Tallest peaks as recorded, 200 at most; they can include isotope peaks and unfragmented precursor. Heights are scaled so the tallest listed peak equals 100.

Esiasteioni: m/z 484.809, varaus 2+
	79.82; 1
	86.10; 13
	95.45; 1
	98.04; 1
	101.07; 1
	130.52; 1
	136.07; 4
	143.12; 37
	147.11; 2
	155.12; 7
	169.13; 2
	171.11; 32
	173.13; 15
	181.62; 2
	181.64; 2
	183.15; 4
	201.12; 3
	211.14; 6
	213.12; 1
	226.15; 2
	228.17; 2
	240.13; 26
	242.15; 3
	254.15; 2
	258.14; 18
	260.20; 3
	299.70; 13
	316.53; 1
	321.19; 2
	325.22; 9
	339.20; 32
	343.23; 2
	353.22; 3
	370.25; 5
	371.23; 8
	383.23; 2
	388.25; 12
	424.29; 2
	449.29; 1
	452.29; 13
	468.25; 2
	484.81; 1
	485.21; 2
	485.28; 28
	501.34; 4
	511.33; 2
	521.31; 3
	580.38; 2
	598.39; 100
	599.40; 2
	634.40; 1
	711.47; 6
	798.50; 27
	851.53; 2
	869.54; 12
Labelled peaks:
y1+ +K 147.11
y2+ +L 260.20
y3+ +Q 388.25
y4+ +I 501.34
y5+ +P 598.39
y5++ 299.70
y6+ +I 711.47
y7+ +S 798.50
y8+ +A 869.54
b2+ +VA 171.11
b3+ +S 258.14
b4+ +I 371.23
y3-H2O+ 370.25
y8-H2O+ 851.53
b3-H2O+ 240.13
b4-H2O+ 353.22
a2+ 143.12
a4+ 343.23
prec++ 484.81
int(SI-CO) 173.13
int(IP-CO) 183.15
int(SI) 201.12
int(IP) 211.14
int(IQ) 242.15
int(PIQ) 339.20
int(IPIQ) 452.29
imm. L/I 86.10
imm. Q 101.07
y5+ iso1 599.40
Peptide candidates: {"VASIPIQLK": "firm"}
Modifications: none
Molecular formula: C45H81N11O12
Intensity explained: 83%
Measured neutral mass: 967.603 Da
Specificity: one end was not made by the enzyme
Residues the ladder does not order: none

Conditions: Source organism: Arabidopsis thaliana. Recorded for this sample: genotype: DCS1 overexpression (YFP tag); treatment: immunoprecipitation bait DCS1 (YFP tag). The protease used was trypsin. For these measurements the instrument was Orbitrap Fusion and fragmentation was done by HCD.